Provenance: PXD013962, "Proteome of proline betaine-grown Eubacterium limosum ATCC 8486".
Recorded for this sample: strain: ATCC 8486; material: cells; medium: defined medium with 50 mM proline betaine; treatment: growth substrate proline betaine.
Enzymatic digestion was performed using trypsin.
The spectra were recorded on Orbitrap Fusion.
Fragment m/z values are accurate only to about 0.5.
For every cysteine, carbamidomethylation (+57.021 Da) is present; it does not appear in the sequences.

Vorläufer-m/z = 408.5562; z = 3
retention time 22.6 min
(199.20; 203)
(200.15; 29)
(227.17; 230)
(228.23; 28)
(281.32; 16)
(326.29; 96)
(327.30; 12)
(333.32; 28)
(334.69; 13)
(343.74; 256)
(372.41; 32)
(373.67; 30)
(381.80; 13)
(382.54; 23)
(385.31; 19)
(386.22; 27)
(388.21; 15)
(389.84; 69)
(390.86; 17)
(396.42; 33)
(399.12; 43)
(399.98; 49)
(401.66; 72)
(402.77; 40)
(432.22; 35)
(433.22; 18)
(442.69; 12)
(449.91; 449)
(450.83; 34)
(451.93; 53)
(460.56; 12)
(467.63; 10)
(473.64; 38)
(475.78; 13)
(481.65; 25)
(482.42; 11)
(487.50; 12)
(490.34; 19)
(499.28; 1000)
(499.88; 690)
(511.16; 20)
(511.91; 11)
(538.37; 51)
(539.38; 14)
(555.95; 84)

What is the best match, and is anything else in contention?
{"IIVPDYHPNR": "99%"}

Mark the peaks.
ion	m/z
a2	199.20
b2	227.17
b3	326.29
y5 2+	343.74
y3	386.22
y7 2+	449.91
y8 2+	499.28
b5	538.37
b5 M+1	539.38
y9 2+	555.95